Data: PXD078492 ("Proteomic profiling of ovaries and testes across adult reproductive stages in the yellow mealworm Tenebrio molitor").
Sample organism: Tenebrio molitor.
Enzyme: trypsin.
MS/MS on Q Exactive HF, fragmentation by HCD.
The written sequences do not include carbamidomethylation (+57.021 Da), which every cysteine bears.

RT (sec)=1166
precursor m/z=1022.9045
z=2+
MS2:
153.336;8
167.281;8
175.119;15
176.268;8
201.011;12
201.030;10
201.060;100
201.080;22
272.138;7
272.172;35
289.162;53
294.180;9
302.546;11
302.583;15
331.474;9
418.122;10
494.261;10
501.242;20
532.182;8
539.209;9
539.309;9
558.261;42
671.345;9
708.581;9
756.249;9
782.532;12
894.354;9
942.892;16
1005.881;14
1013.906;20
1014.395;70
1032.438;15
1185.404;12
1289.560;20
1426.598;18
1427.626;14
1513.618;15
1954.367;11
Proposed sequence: CPCNSHEQSCNLGPDNR
How sure: secure, 99%
Modified residues: only the fixed ones | Chemical formula: C77H121N29O31S3 | Calculated mass: 2043.7945 Da | Matched intensity: 50% | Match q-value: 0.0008 | Source protein: Basement membrane-specific heparan sulfate proteoglycan core protein (GEV33_012193, A0A8J6HA11) | Order taken from the database: E7-Q8, S9-N11, P14-D15
Fragment assignments:
y1 175.119
y2-NH3 272.138
y2 289.162
b3 418.122
y4 501.242
y5 558.261
y6 671.345
b6 756.249
y15++ 894.354
y16++ 942.892
precursor-H2O++ 1013.906
precursor-NH3++ 1014.395
y9 1032.438
y11 1289.560
y12 1426.598
y13 1513.618